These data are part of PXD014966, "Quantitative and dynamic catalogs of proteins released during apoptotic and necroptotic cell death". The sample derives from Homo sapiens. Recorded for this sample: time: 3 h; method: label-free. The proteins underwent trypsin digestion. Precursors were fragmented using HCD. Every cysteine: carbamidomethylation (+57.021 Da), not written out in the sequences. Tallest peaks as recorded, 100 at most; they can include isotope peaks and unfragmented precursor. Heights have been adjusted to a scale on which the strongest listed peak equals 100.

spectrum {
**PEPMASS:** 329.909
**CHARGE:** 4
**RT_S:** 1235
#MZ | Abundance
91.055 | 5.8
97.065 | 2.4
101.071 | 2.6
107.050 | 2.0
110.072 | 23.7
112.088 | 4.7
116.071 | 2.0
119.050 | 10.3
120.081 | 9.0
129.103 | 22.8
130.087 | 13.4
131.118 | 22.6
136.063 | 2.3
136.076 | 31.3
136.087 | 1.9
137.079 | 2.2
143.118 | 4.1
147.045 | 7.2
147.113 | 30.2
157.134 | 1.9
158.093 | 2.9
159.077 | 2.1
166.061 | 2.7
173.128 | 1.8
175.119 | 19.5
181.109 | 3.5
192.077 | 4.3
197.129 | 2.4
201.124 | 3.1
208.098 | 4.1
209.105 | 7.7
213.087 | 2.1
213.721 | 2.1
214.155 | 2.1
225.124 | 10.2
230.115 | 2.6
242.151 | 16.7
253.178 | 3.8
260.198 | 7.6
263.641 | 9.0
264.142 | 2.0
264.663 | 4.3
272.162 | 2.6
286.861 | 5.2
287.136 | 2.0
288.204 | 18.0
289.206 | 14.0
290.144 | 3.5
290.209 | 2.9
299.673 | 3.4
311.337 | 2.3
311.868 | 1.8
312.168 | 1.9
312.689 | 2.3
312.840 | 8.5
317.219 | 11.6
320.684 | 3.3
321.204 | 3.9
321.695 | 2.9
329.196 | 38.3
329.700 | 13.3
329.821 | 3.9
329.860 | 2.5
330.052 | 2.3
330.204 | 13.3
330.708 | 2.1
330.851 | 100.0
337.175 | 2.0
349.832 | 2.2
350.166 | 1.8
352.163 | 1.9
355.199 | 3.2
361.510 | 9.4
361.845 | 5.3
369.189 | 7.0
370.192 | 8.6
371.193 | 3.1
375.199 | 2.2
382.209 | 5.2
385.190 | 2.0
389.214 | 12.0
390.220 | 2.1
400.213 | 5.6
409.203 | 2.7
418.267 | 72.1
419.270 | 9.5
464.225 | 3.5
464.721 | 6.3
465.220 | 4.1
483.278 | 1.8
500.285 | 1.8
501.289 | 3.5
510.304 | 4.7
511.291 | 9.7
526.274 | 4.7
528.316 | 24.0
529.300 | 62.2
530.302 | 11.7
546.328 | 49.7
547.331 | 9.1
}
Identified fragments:
y(1): 175.119
y(2): 290.144
y(3): 389.214
y(4): 526.274
y(4)^2: 263.641
y(5)^2: 337.175
y(5)^3: 225.124
y(7)^2: 409.203
y(9)^3: 361.510
y(10)^3: 385.190
y(1)-17: 158.093
y(8)-18^2: 464.225
y(8)-17^2: 464.721
internal HVD: 352.163
imm Q: 101.071
imm H: 110.072
imm R-17: 112.088
imm F: 120.081
imm Y: 136.076
imm Y+i: 137.079
y(4)^2+i: 264.142
y(9)^3+i: 361.845
y(3)+i: 390.220
y(8)-17^2+i: 465.220
Top candidate: YAHQSGFHVDR [almost certain, 99%]
Calculated mass: 1315.6058 Da; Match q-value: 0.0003; Species: Homo sapiens; Precursor neutral mass: 1315.607 Da; Stretches of unproven order: H3-Q4, S5-G6